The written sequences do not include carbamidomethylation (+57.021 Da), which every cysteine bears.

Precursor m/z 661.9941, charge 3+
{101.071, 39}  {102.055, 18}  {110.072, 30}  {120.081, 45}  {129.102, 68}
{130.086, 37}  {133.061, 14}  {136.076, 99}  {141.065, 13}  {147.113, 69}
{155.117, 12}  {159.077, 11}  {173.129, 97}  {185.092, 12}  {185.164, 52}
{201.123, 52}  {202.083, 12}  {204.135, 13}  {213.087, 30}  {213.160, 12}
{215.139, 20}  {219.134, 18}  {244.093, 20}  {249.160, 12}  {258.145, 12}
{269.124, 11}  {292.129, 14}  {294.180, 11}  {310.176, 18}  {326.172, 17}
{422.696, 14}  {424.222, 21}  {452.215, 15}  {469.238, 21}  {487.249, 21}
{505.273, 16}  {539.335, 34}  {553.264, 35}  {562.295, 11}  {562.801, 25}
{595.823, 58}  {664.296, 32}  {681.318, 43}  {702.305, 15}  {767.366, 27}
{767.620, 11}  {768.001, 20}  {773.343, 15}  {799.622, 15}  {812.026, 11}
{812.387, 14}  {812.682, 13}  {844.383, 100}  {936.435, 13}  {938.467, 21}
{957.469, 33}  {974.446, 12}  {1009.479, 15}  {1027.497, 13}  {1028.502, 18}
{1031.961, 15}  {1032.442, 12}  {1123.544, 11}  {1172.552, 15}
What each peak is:
147.113 y1 +K
310.176 y2 +Y
424.222 y3 +N
553.264 y4 +E
681.318 y5 +Q
844.383 y6 +Y
422.696 y6^2
957.469 y7 +L
1028.502 y8 +A
1172.552 y10 +GS
201.123 b2 +SL
258.145 b3 +G
487.249 b5 +TQ
1027.497 b11
129.102 y1-H2O
130.086 y1-NH3
664.296 y5-NH3
469.238 b5-H2O
938.467 b10-H2O
173.129 a2
141.065 int GT-H2O
159.077 int GT
185.092 int PD-CO
213.087 int PD
244.093 int EN
292.129 int YQ
326.172 int PDL
101.071 imm Q
102.055 imm E
136.076 imm Y
ID: SLGTQPDLGSALYQENYK [0.99]
Modified residues: none; Calculated monoisotopic mass: 1982.9585 Da; Matched intensity: 61%; Bonds covered: 12 of 17; Taxon: Homo sapiens; Precursor neutral mass: 1982.960 Da; Order not shown by the fragments: S1-L2, T4-Q5, P6-L8, G9-S10

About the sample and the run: The sample comes from Homo sapiens. MS/MS fragmentation: HCD.